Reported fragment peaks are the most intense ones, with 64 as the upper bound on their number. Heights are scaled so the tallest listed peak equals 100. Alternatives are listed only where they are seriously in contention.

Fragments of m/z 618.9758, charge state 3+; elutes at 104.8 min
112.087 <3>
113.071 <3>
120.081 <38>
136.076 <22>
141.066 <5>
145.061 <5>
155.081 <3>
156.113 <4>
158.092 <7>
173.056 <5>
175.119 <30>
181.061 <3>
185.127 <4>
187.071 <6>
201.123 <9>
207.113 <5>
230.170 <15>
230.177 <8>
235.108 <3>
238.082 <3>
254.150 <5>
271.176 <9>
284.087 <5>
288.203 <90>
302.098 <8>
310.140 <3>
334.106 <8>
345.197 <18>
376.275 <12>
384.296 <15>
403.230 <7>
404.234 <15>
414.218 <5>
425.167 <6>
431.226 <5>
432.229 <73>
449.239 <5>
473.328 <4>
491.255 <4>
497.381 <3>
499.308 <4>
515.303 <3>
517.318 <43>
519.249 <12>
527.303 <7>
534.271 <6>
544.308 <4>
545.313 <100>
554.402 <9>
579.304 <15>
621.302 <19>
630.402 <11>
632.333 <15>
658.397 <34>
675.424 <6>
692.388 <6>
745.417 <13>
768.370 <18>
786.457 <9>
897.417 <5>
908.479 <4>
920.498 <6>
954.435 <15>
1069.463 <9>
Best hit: [TMT6plex]-DSLLQDGEFSMDLR
Reliability: 99%
Not ruled out: none close
Elemental formula: C76[13C]4H128N19[15N]O28S; Calculated monoisotopic mass: 1853.9032 Da; Share of listed intensity explained: 75%; Backbone bonds with an ion: 13 of 13; Precursor neutral mass: 1853.906 Da; Order taken from the database: none
Annotation: 175.119 [y1 +R] | 288.203 [y2 +L] | 403.230 [y3 +D] | 534.271 [y4 +M] | 621.302 [y5 +S] | 768.370 [y6 +F] | 897.417 [y7 +E] | 954.435 [y8 +G] | 1069.463 [y9 +D] | 345.197 [b1 +[TMT6plex]-D] | 432.229 [b2 +S] | 545.313 [b3 +L] | 658.397 [b4 +L] | 786.457 [b5 +Q] | 158.092 [y1-NH3] | 271.176 [y2-NH3] | 414.218 [b2-H2O] | 527.303 [b3-H2O] | 404.234 [a2] | 517.318 [a3] | 630.402 [a4] | 145.061 [int DG-CO] | 173.056 [int DG] | 187.071 [int GE] | 201.123 [int SL] | 207.113 [int FS-CO] | 235.108 [int FS] | 284.087 [int DGE-H2O] | 302.098 [int DGE] | 334.106 [int SMD] | 112.087 [Imm-R-NH3] | 120.081 [Imm-F] | 230.170 [intact tag]

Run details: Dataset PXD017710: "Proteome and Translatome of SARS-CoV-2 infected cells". The biological source of the sample is Homo sapiens. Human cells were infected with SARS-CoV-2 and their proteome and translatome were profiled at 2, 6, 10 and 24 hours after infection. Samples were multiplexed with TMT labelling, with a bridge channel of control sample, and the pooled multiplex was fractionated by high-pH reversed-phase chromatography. The sample: run type: fraction series; material: cells; fraction: 2. The enzyme used for digestion was trypsin. The instrument was Q Exactive HF, and the fragmentation method was HCD.